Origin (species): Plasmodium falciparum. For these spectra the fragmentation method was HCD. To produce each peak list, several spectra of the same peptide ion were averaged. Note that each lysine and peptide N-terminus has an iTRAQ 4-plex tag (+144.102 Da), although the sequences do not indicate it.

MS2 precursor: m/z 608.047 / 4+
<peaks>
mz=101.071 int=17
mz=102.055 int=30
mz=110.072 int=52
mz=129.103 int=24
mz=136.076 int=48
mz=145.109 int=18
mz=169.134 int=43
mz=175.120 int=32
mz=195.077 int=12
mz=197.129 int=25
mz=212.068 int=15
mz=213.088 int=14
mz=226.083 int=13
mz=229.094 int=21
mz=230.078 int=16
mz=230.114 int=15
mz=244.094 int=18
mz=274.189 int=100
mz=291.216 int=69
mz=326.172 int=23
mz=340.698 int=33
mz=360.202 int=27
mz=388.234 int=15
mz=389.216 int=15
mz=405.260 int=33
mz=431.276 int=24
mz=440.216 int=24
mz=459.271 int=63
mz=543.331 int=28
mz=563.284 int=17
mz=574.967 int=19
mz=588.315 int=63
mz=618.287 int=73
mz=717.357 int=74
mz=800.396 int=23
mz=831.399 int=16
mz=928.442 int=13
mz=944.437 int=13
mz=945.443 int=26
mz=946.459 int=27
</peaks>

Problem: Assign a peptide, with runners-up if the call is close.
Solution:
* TNVEETQPVENVNNVNDDVR (high, 99%)

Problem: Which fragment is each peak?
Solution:
| m/z | ion |
|---|---|
| 101.071 | imm Q |
| 102.055 | imm E |
| 145.109 | intact tag |
| 169.134 | int(PV-CO) |
| 175.120 | y(1) |
| 197.129 | int(PV) |
| 226.083 | int(EN-H2O) |
| 229.094 | int(NN) |
| 230.078 | int(ND) |
| 230.114 | int(TQ) |
| 244.094 | int(EN) |
| 274.189 | y(2) |
| 326.172 | int(PVE) |
| 360.202 | b(2) |
| 389.216 | y(3) |
| 431.276 | a(3) |
| 440.216 | int(PVEN) |
| 459.271 | b(3) |
| 588.315 | b(4) |
| 618.287 | y(5) |
| 717.357 | b(5) |
| 800.396 | b(6)-H2O |
| 831.399 | y(7) |
| 945.443 | y(8) |
| 946.459 | b(7) |

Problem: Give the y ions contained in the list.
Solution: y1, y2, y3, y5, y7 and y8.